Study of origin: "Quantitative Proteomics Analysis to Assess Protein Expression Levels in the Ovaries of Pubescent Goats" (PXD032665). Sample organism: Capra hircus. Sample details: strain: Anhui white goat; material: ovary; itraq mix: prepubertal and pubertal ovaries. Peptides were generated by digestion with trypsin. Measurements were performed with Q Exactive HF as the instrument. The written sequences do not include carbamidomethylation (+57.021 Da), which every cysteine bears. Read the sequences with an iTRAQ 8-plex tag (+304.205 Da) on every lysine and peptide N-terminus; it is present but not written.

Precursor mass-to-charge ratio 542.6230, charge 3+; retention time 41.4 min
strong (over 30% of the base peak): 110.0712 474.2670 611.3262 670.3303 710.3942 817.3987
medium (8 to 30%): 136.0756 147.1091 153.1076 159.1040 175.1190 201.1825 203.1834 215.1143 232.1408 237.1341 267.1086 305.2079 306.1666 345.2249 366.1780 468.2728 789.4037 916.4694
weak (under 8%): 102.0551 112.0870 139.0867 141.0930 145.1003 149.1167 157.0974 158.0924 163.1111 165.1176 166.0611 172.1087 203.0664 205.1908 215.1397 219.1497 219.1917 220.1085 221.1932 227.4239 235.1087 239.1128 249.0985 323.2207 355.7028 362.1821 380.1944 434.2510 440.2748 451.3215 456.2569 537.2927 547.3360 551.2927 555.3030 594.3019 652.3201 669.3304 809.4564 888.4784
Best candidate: YSDFVVHEIGR
Estimated probability: 0.99
Monoisotopic mass: 1624.8516 Da | Explained intensity: 78% | Bond coverage: 10 of 10 | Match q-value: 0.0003 | Neutral mass: 1624.847 Da | Order not fixed by the main ion series: none
Peak labels: 175.1190 y1; 232.1408 y2; 345.2249 y3; 474.2670 y4; 611.3262 y5; 306.1666 y5^2; 710.3942 y6; 355.7028 y6^2; 809.4564 y7; 468.2728 b1; 555.3030 b2; 670.3303 b3; 817.3987 b4; 916.4694 b5; 158.0924 y1-NH3; 215.1143 y2-NH3; 456.2569 y4-H2O; 594.3019 y5-NH3; 537.2927 b2-H2O; 652.3201 b3-H2O; 440.2748 a1; 789.4037 a4; 888.4784 a5; 203.0664 internal-SD; 237.1341 internal-VH; 239.1128 internal-HE-CO; 249.0985 internal-HE-H2O; 267.1086 internal-HE; 362.1821 internal-HEI-H2O; 366.1780 internal-VHE; 380.1944 internal-HEI; 102.0551 immonium E; 110.0712 immonium H; 112.0870 immonium R-NH3; 136.0756 immonium Y